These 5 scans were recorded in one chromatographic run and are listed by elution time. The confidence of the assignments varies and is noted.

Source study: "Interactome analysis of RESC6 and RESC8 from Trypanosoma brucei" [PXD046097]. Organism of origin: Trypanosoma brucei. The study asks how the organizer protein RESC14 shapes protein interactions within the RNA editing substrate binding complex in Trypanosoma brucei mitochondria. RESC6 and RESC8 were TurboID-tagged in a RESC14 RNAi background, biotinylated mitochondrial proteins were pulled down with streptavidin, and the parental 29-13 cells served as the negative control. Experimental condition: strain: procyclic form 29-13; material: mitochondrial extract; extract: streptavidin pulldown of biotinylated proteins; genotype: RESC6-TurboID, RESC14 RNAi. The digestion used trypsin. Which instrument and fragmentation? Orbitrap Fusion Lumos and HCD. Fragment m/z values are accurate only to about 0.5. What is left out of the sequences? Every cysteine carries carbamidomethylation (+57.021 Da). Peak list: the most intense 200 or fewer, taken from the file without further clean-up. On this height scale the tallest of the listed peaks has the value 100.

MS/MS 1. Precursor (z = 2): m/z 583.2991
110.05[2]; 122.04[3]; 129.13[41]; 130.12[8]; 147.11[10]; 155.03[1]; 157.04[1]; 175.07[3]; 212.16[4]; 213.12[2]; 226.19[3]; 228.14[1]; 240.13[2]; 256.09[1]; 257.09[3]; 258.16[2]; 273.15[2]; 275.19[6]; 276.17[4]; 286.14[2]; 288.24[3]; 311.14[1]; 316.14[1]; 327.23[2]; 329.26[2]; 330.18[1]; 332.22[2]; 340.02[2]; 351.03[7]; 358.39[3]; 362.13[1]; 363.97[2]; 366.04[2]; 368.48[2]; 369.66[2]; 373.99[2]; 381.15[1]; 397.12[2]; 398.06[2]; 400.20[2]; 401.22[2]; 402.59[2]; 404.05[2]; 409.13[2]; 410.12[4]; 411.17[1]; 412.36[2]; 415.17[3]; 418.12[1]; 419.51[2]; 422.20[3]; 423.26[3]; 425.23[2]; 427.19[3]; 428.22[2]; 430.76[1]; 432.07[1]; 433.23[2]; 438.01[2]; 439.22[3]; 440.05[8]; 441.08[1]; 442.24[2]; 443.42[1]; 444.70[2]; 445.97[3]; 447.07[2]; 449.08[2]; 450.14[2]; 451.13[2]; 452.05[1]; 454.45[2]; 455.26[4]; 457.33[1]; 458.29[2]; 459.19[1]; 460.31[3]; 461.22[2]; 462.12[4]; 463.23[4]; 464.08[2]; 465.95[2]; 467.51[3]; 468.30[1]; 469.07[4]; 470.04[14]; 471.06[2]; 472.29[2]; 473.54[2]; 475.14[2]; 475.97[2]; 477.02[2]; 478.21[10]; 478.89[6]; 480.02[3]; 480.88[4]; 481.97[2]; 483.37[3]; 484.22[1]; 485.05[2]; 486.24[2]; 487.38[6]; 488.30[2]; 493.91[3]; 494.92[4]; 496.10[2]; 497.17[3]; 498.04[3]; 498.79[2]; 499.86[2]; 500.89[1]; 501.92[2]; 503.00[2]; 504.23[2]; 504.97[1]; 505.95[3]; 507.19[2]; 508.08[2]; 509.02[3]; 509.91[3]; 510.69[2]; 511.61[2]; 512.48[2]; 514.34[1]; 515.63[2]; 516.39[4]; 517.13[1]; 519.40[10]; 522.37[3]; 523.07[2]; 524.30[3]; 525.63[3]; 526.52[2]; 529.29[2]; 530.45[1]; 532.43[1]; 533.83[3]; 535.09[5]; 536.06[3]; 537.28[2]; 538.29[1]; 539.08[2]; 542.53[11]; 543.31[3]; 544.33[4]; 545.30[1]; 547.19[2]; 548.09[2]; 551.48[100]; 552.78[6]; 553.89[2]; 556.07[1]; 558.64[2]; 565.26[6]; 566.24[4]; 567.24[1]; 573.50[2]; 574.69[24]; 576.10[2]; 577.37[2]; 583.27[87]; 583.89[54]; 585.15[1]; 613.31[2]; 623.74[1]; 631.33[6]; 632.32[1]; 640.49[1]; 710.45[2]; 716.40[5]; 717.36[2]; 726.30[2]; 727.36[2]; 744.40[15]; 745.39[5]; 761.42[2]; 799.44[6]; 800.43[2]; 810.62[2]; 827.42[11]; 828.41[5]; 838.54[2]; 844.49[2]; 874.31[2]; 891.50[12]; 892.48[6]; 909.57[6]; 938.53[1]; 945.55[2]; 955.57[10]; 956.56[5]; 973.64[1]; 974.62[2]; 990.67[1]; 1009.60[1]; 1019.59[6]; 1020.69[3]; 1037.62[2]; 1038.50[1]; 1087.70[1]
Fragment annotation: 147.11 -> y1 | 275.19 -> y2 | 422.20 -> y3 | 415.17 -> b3 | 544.33 -> b4 | 631.33 -> b5 | 744.40 -> b6 | 891.50 -> b7 | 1019.59 -> b8 | 726.30 -> b6-H2O | 874.31 -> b7-NH3 | 129.13 -> a1 | 545.30 -> b4+i | 632.32 -> b5+i | 745.39 -> b6+i | 892.48 -> b7+i | 1020.69 -> b8+i
Best hit: REEESLM[+15.9949]KK (0.80)

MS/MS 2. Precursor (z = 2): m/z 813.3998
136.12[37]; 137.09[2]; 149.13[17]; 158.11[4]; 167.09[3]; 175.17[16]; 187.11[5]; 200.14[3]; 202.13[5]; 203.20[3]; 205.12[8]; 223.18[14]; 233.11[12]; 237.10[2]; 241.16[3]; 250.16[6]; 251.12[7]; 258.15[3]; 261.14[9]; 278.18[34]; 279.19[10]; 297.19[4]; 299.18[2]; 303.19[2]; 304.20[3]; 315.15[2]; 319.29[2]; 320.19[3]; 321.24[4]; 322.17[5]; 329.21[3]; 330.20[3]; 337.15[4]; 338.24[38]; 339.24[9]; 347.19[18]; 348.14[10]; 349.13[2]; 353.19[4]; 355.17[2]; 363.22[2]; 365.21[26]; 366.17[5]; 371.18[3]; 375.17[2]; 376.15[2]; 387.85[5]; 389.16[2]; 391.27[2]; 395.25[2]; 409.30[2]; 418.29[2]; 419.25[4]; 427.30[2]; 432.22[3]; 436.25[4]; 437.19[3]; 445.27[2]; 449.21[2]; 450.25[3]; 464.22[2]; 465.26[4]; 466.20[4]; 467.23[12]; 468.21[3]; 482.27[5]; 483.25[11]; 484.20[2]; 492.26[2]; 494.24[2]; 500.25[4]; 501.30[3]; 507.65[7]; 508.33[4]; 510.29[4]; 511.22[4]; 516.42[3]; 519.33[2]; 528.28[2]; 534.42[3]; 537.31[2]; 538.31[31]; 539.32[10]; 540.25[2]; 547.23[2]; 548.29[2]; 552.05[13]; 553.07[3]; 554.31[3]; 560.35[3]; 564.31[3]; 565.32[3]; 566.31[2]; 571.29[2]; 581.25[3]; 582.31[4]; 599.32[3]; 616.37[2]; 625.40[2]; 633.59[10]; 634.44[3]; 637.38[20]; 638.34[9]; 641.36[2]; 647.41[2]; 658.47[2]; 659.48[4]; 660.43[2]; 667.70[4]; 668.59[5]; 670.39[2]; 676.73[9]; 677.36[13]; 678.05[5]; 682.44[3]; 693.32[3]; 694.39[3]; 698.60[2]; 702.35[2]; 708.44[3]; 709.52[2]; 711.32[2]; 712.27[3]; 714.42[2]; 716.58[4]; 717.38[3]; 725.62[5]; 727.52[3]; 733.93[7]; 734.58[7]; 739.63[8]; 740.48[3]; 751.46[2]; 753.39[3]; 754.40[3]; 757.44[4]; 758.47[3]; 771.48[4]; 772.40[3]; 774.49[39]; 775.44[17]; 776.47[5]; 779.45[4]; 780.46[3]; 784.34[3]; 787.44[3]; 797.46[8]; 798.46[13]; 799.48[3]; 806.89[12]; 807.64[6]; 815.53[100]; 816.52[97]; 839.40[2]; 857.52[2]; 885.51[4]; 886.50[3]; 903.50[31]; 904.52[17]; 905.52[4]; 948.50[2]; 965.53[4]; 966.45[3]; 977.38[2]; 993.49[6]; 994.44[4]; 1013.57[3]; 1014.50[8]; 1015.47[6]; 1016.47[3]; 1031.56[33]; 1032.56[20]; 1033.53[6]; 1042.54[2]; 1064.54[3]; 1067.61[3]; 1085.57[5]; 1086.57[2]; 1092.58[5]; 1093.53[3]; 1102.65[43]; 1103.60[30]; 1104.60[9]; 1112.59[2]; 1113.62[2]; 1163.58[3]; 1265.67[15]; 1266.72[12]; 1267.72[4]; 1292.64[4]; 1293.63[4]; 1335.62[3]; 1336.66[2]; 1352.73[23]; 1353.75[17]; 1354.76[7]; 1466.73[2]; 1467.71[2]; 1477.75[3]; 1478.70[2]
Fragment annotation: none made
Best hit: not identified

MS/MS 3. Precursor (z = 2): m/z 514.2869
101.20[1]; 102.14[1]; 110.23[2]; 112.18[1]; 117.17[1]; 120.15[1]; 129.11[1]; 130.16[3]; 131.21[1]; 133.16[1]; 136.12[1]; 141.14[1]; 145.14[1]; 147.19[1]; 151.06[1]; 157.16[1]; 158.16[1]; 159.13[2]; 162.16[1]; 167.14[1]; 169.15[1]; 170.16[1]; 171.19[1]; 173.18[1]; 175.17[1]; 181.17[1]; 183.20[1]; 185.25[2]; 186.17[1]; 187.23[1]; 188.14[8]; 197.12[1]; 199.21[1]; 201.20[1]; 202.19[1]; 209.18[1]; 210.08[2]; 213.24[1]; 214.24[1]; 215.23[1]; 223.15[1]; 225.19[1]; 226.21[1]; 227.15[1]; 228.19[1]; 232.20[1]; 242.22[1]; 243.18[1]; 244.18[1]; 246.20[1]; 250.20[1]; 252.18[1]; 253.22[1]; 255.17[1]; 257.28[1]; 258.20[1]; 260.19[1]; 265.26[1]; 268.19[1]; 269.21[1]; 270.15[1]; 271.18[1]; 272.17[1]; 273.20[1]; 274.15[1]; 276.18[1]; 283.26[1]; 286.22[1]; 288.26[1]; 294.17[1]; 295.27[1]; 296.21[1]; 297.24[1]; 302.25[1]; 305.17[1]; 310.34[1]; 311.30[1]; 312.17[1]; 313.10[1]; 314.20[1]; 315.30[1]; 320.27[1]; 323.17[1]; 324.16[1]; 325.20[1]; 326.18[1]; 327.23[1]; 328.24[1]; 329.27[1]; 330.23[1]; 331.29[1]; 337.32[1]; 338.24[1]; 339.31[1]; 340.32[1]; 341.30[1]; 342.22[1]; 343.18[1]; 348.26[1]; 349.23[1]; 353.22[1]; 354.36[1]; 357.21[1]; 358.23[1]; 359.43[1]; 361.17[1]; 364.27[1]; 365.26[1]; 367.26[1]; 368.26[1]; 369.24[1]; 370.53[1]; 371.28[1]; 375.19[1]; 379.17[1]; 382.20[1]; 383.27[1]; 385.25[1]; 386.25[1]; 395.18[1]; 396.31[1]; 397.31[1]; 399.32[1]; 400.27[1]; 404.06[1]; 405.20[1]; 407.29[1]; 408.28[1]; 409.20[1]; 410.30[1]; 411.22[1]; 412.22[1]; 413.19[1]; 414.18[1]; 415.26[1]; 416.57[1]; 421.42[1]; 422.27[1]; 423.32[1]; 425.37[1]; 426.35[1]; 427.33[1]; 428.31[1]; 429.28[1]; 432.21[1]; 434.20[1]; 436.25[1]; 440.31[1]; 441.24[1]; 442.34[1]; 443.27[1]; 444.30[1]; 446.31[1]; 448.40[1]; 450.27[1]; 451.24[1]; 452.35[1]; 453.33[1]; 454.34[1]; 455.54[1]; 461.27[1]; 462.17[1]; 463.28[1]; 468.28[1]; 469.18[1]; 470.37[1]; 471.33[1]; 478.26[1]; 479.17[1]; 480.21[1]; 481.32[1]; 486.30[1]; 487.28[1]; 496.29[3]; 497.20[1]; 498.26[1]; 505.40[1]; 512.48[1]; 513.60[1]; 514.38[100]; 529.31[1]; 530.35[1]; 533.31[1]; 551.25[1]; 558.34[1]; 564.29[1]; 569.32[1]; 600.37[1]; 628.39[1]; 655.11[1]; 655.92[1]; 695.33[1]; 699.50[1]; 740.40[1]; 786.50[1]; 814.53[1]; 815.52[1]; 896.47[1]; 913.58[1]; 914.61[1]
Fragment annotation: none made
Best hit: not identified

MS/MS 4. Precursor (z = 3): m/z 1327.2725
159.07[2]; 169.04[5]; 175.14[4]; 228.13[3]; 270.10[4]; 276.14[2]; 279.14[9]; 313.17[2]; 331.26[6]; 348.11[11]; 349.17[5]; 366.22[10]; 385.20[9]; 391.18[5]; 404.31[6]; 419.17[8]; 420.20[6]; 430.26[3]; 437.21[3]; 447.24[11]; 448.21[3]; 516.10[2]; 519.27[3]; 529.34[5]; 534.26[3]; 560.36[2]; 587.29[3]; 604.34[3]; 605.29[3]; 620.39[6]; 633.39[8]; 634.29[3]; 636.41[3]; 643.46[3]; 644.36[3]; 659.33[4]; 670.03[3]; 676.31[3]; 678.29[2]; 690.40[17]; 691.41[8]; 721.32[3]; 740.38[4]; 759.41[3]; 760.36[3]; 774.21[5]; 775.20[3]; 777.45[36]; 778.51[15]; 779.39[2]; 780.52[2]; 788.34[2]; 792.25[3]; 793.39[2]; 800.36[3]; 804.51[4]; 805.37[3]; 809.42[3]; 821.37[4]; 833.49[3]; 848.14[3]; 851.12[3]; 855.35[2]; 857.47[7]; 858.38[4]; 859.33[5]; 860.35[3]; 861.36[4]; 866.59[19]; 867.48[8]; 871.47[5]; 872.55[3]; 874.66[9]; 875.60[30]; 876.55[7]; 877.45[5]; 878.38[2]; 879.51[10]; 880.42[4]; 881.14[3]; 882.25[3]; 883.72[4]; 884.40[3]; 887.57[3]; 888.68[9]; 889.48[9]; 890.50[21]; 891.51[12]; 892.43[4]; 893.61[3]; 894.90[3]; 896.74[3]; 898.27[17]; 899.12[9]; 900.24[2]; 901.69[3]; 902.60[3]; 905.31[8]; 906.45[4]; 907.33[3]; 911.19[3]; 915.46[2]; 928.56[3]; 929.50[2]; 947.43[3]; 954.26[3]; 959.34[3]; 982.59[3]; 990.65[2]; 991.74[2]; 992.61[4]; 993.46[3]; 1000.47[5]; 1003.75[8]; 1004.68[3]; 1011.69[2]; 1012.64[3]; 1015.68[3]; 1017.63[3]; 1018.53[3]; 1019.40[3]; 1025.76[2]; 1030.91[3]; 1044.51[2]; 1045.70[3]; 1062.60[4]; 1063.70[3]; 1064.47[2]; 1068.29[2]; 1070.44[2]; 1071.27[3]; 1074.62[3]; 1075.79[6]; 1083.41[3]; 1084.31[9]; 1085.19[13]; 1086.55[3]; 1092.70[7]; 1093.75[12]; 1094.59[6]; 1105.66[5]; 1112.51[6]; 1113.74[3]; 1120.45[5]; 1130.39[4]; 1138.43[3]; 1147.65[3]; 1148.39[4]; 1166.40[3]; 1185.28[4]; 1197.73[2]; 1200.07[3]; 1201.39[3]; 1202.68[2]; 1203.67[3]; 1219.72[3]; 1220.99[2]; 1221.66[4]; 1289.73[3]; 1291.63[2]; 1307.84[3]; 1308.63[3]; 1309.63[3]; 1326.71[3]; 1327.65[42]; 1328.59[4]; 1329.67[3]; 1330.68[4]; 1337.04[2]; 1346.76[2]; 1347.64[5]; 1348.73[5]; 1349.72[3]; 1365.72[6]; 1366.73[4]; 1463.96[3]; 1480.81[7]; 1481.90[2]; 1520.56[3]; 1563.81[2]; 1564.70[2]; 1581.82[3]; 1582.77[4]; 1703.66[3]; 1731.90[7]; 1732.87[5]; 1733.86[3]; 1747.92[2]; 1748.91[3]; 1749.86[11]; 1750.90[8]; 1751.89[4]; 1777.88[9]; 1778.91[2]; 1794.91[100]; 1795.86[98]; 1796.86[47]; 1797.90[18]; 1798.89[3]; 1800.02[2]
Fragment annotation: none made
Best hit: unknown

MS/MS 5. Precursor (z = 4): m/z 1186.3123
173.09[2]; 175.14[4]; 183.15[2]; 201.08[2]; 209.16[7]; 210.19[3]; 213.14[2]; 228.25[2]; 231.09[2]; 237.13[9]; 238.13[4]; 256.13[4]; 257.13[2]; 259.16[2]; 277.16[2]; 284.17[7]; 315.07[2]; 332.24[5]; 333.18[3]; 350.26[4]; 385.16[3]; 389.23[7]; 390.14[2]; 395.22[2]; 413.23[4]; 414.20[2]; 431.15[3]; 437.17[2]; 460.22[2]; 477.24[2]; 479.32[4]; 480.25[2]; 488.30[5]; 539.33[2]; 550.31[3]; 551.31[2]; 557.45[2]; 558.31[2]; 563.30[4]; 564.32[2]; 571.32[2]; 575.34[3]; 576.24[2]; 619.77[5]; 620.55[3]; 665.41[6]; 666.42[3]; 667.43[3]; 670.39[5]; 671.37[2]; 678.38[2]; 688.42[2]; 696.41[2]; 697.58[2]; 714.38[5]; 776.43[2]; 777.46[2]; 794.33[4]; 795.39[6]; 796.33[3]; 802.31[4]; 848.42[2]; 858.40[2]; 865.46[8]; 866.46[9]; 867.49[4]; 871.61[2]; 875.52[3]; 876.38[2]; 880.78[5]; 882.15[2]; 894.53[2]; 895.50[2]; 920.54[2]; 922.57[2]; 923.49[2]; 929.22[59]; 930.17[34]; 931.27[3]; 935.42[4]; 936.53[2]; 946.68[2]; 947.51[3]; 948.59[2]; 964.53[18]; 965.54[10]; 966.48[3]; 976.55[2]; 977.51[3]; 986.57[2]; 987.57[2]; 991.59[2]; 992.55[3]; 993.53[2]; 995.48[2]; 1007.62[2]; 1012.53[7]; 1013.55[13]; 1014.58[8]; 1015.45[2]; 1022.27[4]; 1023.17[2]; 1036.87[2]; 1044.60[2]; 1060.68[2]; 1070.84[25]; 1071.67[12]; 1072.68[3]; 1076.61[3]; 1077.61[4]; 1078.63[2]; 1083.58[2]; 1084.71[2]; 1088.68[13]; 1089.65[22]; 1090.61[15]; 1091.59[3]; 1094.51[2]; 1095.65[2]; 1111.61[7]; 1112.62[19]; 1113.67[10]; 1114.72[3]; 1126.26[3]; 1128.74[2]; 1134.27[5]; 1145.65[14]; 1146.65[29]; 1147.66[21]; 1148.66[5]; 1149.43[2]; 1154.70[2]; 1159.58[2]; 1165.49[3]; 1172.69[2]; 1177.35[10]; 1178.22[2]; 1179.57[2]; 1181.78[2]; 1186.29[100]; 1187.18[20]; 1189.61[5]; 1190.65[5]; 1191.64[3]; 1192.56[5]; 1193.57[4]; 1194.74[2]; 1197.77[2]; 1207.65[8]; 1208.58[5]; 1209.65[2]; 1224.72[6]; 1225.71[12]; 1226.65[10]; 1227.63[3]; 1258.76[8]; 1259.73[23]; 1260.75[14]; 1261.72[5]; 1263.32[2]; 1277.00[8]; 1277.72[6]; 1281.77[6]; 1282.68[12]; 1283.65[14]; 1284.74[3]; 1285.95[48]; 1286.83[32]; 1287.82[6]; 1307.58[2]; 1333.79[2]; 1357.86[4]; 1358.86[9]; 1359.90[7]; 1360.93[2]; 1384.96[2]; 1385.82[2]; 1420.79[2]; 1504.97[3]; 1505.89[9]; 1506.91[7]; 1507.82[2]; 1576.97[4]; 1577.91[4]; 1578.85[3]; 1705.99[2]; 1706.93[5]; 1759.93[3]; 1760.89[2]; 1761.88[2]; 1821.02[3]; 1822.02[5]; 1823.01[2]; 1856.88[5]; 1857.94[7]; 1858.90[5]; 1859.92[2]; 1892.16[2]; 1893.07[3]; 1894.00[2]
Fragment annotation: none made
Best hit: no confident match